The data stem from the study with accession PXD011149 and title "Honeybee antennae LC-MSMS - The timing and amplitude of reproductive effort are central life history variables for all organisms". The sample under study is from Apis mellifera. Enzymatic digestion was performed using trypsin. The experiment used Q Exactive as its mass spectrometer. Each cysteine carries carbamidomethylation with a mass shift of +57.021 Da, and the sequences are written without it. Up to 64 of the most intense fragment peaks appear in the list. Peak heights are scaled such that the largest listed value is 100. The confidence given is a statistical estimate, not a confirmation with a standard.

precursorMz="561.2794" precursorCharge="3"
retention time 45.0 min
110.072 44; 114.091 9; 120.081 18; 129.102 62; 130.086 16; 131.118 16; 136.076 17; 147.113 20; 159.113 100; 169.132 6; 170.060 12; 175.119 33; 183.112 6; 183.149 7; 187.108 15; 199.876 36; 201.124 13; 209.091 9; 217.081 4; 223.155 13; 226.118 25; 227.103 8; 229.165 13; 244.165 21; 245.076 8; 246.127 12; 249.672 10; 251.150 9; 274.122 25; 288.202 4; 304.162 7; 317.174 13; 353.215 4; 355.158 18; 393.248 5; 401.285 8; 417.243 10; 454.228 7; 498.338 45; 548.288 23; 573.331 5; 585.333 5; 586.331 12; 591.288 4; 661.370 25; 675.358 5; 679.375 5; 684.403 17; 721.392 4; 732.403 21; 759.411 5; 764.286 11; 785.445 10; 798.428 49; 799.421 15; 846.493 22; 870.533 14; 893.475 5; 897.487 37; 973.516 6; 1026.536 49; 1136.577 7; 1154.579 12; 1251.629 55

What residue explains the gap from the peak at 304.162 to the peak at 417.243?
It works out to 113.081, which fits leucine or isoleucine (L/I) (residue mass 113.084).

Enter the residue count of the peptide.
It has 14 residues.

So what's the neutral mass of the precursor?
Neutral mass = 3 × (m/z − 1.00728) = 1680.816 Da.

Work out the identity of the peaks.
m/z 110.072: immonium H
m/z 159.113: a2
m/z 175.119: y1
m/z 187.108: b2
m/z 209.091: internal EP-H2O
m/z 217.081: internal DE-CO
m/z 223.155: internal HI-CO
m/z 226.118: internal PQ
m/z 227.103: internal EP
m/z 245.076: internal DE
m/z 251.150: internal HI
m/z 304.162: y2
m/z 355.158: internal EPQ
m/z 417.243: y3
m/z 454.228: internal PQEV
m/z 548.288: y4
m/z 591.288: internal PQEVH
m/z 661.370: y5
m/z 798.428: y6
m/z 897.487: y7
m/z 1026.536: y8
m/z 1136.577: y9-H2O
m/z 1154.579: y9
m/z 1251.629: y10

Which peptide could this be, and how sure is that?
  SVDEPQEVHIMLER | confident

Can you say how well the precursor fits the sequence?
m/z (calc) = 561.2786; error = +1.3 ppm.

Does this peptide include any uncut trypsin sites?
Missed sites: 0.

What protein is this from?
long-chain-fatty-acid--CoA ligase (409515, A0A7M7GPZ1), residues 68 to 81.

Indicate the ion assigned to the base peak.
m/z 159.113: a2, the first 2 residues (SV), charge 1+, minus CO.